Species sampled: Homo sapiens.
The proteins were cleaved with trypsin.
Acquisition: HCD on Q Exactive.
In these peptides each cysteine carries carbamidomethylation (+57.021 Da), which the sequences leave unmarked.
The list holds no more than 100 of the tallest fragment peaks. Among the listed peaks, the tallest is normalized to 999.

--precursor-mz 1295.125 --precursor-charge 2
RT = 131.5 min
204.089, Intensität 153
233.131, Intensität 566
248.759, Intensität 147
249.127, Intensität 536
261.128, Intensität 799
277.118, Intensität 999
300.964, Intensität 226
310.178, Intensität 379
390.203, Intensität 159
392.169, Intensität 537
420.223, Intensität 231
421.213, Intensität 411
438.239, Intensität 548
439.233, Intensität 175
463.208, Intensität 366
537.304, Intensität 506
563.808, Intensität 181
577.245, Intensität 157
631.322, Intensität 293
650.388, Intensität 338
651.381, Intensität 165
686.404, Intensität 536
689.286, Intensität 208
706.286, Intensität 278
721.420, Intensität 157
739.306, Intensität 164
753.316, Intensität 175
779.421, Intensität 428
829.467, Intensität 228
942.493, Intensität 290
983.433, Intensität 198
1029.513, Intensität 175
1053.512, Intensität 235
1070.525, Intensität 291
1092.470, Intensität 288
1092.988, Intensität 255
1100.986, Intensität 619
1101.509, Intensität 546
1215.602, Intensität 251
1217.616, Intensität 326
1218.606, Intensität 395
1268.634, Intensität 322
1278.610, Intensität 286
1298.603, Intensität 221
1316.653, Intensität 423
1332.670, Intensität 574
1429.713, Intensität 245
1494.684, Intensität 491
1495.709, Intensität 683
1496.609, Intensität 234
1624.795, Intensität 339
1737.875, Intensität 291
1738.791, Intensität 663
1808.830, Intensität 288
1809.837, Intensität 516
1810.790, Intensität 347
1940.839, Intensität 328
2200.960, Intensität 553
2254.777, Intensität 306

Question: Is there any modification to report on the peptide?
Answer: No modification to report.

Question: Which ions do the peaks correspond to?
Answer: 249.13: a2, 277.12: b2, 310.18: y2, 390.20: b3, 420.22: y3-18, 421.21: y3-17, 438.24: y3, 537.30: y4, 577.25: int. PYMAN, 650.39: y5, 706.29: int. PYMANE, 779.42: y6, 942.49: y7, 1053.51: y8-17, 1217.62: y9, 1808.83: y14, 1809.84: y14 iso1, 1810.79: b14

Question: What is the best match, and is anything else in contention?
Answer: EFIPYMANEYNFQYELVQYK
Confidence: 0.99

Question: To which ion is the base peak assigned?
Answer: The peak at m/z 277.118 comes from b2, that is, the first 2 residues (EF), charge 1+.

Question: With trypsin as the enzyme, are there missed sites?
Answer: None present.

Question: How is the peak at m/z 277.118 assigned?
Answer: You are looking at b2 at m/z 277.118, which corresponds to the first 2 residues (EF), charge 1+.